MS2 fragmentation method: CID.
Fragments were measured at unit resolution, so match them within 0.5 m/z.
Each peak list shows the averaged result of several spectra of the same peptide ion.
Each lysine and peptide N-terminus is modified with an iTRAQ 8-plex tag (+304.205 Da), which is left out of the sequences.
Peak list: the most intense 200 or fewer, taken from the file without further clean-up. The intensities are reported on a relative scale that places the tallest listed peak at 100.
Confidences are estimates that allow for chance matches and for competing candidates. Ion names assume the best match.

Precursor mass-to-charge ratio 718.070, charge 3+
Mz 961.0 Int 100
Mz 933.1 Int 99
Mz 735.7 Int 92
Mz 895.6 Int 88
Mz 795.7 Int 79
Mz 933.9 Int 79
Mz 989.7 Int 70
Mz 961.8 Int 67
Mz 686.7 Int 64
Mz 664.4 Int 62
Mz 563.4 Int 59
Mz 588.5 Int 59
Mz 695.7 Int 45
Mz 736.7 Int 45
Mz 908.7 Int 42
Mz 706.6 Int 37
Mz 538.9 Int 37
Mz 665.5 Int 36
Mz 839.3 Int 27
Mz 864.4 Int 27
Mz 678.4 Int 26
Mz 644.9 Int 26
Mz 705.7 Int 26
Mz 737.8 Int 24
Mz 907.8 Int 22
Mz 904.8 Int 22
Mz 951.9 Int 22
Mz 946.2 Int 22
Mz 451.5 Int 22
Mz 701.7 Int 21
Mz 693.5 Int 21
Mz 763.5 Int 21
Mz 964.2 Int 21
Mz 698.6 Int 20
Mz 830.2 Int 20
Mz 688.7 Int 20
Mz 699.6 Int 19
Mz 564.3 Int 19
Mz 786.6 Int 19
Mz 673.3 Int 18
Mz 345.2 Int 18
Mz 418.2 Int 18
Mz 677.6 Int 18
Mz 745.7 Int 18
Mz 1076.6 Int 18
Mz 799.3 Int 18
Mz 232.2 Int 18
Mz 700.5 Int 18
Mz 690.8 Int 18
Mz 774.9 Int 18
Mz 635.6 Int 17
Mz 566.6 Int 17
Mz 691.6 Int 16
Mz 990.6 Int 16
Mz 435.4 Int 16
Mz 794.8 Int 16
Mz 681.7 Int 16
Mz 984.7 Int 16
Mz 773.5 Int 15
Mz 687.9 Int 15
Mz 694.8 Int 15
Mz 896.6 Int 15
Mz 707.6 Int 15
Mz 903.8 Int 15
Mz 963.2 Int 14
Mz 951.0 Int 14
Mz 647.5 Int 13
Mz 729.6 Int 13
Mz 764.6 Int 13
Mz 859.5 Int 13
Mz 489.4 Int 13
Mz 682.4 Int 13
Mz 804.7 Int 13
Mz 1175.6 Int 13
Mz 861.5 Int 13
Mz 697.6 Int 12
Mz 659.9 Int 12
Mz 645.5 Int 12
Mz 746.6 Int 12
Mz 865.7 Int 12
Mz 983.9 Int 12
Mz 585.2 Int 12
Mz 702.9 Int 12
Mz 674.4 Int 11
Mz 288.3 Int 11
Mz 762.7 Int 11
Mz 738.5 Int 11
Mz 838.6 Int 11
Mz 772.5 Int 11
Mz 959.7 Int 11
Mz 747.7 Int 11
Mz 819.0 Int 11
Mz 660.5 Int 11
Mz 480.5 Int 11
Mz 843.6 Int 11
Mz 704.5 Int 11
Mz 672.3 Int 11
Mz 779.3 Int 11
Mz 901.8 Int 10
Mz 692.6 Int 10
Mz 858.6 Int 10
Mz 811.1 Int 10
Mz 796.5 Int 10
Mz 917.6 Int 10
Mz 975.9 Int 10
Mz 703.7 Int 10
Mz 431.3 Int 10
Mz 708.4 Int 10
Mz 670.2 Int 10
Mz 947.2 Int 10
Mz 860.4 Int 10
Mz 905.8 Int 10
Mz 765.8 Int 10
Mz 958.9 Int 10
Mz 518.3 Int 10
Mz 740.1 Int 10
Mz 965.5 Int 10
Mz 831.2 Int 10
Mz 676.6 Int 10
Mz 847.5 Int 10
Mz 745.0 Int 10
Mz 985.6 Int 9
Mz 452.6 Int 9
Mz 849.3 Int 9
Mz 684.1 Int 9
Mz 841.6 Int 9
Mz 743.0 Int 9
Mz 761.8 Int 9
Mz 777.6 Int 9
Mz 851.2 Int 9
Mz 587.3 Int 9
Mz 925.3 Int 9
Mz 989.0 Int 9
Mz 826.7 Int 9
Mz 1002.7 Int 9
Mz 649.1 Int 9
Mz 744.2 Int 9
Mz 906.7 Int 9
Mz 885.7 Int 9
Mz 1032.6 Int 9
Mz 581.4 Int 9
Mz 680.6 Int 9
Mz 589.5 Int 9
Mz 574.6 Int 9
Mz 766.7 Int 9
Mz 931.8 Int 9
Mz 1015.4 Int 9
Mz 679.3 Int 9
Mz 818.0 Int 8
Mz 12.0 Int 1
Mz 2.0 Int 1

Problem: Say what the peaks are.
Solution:
288.3  y2
435.4  y3
489.4  y8++
538.9  y9++ or b8++
563.4  y4
564.3  y4 13C
588.5  b9++
664.4  y5
686.7  b11-H2O++
695.7  b11++
745.0  b12++
763.5  y6
764.6  y6 13C
795.7  b13++
839.3  y15++
864.4  y7
933.1  b15++
989.7  b16++
1076.6  y9 or b8
1175.6  b9

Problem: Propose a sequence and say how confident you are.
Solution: NGVTATDLVLTVTQM(ox)LR
Chance of being right: 0.99

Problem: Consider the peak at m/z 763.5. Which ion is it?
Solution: For m/z 763.5, the assignment is y6: the last 6 residues (VTQMLR), charge 1+.

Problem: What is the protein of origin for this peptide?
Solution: Aconitate hydratase 3, mitochondrial (ACO3, Q9SIB9), residues 349 to 365.

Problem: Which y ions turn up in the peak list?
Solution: y2, y3, y4, y5, y6, y7, y8 and y15.

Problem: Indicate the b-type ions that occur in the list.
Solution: b9, b11, b12, b13, b15 and b16.